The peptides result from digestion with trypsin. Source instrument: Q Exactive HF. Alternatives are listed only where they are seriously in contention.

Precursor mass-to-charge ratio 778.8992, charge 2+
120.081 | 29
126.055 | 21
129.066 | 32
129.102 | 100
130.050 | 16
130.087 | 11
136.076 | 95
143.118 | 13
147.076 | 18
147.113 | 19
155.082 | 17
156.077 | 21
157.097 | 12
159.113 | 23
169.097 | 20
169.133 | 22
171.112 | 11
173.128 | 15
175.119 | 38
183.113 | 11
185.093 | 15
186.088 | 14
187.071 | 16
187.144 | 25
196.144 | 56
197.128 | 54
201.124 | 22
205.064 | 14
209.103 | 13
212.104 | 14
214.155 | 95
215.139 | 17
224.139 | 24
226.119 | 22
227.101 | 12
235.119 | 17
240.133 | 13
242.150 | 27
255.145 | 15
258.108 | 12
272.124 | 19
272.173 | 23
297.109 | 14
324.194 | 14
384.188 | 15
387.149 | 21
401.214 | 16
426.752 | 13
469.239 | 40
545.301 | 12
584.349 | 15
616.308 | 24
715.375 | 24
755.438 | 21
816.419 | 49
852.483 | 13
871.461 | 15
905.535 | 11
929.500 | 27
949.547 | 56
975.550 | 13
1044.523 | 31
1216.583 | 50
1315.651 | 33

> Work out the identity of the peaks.
y1 +R 175.119; y3 +PE 401.214; y5 +TN 616.308; y6 +V 715.375; y7 +T 816.419; y8 +L 929.500; y9 +D 1044.523; y11 +GD 1216.583; y12 +V 1315.651; b2 +QI 242.150; y3-17 384.188; b2-18 224.139; b3-17 324.194; a2 214.155; internal VGD 272.124; internal VGDD 387.149

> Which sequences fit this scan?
{"QIVGDDLTVTNPER": "secure, 99%"}

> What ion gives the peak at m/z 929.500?
m/z 929.500, ion y8, the last 8 residues (LTVTNPER), charge 1+.

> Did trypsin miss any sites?
No.

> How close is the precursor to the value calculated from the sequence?
m/z calculated: 778.8994. Resulting error: -0.2 ppm.

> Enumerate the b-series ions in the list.
b2.